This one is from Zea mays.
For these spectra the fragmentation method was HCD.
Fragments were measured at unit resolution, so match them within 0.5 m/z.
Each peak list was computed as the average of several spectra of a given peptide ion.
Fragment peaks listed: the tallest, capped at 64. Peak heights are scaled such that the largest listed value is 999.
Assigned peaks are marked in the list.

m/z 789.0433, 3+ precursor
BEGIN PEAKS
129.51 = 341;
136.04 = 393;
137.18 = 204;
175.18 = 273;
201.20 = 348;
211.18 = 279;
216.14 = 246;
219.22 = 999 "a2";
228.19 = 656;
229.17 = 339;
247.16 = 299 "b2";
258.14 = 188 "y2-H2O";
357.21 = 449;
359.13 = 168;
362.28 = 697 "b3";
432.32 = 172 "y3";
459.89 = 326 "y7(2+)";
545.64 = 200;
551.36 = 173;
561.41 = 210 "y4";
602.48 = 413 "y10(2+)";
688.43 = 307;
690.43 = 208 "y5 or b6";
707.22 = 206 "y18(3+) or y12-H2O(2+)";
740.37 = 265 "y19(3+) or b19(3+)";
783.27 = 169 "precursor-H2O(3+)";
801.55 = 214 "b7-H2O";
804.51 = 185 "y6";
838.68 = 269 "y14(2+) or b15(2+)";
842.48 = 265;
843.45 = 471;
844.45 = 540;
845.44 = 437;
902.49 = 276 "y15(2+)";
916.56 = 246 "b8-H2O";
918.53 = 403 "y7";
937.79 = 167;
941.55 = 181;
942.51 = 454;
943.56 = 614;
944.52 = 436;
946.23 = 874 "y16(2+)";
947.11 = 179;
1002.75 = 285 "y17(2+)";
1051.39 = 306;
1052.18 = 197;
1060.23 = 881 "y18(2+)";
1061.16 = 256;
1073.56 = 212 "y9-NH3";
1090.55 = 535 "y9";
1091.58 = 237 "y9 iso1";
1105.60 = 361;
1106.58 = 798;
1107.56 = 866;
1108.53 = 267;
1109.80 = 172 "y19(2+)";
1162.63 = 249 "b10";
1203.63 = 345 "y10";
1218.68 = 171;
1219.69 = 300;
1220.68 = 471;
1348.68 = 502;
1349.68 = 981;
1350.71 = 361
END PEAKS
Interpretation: FVDISKEDLDLGDNNEEREK
Reliability: 99%
Modifications: none; Matched intensity: 41%; Bond coverage: 11 of 19; Stretches of unproven order: K6-D10, G12-D13, N15-E16, R18-K20